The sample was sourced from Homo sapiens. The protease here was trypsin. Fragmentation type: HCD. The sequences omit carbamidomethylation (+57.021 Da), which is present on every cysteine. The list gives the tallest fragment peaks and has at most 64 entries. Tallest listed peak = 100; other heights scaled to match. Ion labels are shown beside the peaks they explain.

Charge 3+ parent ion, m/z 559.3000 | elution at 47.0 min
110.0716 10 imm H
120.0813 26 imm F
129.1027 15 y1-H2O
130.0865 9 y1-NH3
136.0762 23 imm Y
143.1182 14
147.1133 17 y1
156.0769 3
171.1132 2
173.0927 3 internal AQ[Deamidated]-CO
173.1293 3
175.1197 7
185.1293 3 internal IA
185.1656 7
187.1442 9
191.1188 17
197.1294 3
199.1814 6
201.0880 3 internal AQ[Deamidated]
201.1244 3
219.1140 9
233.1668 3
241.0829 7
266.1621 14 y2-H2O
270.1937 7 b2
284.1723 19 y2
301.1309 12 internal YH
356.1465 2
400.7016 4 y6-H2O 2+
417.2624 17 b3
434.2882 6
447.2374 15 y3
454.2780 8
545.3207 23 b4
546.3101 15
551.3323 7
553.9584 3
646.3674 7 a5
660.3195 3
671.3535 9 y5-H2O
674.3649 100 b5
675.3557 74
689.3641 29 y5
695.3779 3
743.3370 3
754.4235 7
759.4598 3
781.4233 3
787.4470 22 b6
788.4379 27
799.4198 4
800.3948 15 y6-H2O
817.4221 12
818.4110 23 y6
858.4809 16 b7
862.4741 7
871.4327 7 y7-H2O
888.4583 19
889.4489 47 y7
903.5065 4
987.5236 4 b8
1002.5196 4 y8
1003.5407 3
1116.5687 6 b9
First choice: RIFQEIAQ[Deamidated]ELYHK (0.98)
Modifications: deamidation on Q8
Precursor error: +3.1 ppm
Matched intensity: 63%
Cleavages seen: 11 of 12
Protein's organism: Homo sapiens
Order not fixed by the main ion series: R1-I2